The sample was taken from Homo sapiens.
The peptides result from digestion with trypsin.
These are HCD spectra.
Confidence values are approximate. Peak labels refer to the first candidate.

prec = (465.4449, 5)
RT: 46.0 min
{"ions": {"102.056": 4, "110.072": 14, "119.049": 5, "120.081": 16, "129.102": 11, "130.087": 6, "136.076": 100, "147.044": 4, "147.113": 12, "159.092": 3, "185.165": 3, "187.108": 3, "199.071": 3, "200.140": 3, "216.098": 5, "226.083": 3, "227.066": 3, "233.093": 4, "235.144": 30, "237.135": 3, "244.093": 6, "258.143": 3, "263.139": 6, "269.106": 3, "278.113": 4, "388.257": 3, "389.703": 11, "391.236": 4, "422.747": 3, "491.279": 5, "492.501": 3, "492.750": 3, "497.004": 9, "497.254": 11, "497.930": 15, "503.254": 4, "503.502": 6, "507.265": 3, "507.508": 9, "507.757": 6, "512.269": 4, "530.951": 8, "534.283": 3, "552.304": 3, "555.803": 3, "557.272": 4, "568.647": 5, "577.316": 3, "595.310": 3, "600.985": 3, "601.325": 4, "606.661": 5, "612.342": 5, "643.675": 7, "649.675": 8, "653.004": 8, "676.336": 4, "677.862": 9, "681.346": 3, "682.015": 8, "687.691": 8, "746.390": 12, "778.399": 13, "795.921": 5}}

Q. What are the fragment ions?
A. 147.113 -> y1 +K; 388.257 -> y3 +LQ; 422.747 -> y7 2+; 491.279 -> y8 2+ +H; 555.803 -> y9 2+ +E; 612.342 -> y10 2+ +I; 677.862 -> y11 2+ +M; 746.390 -> y12 2+ +H; 497.930 -> y12 3+; 795.921 -> y13 2+ +V; 530.951 -> y13 3+; 568.647 -> y14 3+ +L; 606.661 -> y15 3+ +N; 649.675 -> y16 3+ +E; 687.691 -> y17 3+ +N; 263.139 -> b2 +VY; 129.102 -> y1-H2O; 130.087 -> y1-NH3; 258.143 -> y2-NH3; 235.144 -> a2; 216.098 -> NE-CO internal; 226.083 -> NE-H2O internal; 237.135 -> VH internal; 244.093 -> NE internal; 269.106 -> HM internal; 278.113 -> YN internal; 102.056 -> Imm-E; 110.072 -> Imm-H; 136.076 -> Imm-Y

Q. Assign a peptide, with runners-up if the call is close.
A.
  VYNENLVHMIEHAQKELQK - very strong